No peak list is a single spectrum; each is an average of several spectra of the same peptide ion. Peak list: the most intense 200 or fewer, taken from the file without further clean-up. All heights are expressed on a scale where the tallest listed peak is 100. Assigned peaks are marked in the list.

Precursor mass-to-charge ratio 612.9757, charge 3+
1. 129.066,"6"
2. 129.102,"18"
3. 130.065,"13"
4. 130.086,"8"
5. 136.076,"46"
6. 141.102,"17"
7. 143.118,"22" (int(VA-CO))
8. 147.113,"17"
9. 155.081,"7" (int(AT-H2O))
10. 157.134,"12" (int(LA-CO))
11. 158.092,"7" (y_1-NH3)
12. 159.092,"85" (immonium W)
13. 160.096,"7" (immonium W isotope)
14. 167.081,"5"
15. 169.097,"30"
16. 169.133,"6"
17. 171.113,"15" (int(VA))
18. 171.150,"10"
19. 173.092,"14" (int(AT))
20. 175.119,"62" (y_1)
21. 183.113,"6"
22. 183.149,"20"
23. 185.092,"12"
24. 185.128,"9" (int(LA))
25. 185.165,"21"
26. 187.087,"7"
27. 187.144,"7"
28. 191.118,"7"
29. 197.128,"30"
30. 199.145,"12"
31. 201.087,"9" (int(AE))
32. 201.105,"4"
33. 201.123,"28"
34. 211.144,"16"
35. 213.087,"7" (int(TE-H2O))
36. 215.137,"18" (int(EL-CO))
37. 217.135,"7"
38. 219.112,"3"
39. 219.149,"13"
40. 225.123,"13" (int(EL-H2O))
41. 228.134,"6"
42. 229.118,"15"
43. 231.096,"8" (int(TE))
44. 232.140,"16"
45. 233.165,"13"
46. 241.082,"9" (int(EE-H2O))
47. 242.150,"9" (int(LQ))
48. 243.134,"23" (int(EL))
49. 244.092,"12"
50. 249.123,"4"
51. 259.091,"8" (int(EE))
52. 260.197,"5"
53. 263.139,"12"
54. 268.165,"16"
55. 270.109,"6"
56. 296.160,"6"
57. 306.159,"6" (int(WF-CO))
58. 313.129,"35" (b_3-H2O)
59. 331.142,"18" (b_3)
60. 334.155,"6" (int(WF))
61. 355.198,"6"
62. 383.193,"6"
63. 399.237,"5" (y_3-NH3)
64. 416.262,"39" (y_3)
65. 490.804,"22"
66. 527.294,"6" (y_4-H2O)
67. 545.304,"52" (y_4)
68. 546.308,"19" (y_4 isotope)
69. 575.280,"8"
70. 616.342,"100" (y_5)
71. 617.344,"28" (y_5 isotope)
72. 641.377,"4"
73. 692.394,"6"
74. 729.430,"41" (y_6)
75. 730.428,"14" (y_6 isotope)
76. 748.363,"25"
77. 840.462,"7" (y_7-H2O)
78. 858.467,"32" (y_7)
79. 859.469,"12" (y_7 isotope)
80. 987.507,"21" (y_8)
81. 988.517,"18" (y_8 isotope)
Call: GSWFVATTEELAELQR (99%)
Mods: none
Chemical formula: C82H125N21O27
Calculated mass: 1835.9054 Da
Matched intensity: 59%
Bond coverage: 8 of 15
Source protein: tRNA pseudouridine synthase D (truD, Q57261)

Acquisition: Material from Escherichia coli was analysed. Which fragmentation method? HCD.